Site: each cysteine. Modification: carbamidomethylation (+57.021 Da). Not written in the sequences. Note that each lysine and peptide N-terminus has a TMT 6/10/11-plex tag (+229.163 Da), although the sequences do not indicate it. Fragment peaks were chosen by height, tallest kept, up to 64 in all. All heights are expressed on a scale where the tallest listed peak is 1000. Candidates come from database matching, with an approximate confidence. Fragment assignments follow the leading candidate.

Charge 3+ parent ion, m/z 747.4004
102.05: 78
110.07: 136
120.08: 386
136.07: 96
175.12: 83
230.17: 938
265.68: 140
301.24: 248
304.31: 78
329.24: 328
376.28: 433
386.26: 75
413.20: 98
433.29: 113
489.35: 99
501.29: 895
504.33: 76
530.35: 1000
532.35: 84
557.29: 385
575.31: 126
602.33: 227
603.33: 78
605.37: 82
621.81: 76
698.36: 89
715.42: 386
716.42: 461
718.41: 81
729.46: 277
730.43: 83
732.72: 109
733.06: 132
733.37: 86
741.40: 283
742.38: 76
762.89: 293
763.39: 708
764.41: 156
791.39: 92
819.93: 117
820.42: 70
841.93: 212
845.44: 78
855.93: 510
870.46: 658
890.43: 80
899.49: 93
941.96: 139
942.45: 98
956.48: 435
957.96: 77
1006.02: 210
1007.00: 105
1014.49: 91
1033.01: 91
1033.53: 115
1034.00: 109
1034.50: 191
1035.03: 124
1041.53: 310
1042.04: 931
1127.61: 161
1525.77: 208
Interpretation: unidentified
Neutral mass: 2239.179 Da

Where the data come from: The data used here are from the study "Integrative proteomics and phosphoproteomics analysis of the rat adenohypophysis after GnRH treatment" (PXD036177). The material is from Rattus norvegicus. Sample details: material: adenohypophysis; multiplexed conditions: negative control and GnRH (gonadorelin) treated. enzyme=trypsin. Measured on Q Exactive HF (HCD).